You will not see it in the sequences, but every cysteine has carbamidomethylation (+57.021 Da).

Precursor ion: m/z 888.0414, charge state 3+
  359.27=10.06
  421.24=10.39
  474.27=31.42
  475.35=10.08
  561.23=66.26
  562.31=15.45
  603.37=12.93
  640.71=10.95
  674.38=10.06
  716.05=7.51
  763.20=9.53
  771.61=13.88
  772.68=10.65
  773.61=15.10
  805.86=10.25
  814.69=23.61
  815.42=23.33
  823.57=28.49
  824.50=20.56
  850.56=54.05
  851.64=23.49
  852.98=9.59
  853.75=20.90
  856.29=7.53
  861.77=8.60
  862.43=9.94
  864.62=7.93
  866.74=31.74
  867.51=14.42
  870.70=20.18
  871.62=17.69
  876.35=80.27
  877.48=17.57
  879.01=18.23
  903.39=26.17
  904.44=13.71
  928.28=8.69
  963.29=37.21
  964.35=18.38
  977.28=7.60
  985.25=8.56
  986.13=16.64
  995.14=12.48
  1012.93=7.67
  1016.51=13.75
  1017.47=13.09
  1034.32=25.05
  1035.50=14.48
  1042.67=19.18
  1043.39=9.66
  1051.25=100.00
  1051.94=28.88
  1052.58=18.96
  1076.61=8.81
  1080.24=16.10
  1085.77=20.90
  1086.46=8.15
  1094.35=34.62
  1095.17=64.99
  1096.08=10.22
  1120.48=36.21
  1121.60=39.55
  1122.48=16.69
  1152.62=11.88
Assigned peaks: 359.27 = y3, 421.24 = b3, 561.23 = b10++ or y9++, 771.61 = y12++ or b13++, 814.69 = y13++, 850.56 = y14++, 876.35 = y7, 877.48 = y7 13C, 928.28 = y16++, 963.29 = b8, 964.35 = b8 13C, 1034.32 = b9, 1035.50 = b9 13C, 1120.48 = y9, 1121.60 = y19++, 1152.62 = b19++
Potential peptides:
  WYAPCEGVASCTCPFPEYQPSR, high, 90%
Modifications: only the fixed ones
Formula: C117H164N30O36S3
Monoisotopic mass: 2661.1087 Da
Mass error: -2.4 ppm
Cleavages seen: 7 of 21
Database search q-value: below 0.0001
Source protein: Metabotropic glutamate receptor 3 (CGI_10001665, K1RWX7)
Protein positions: 1977-1998

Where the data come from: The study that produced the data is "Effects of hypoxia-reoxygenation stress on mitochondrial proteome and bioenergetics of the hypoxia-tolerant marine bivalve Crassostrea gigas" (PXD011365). The sample analysed here came from Magallana gigas. Digestion: trypsin. Low-resolution MS/MS; allow 0.5 m/z on fragment masses.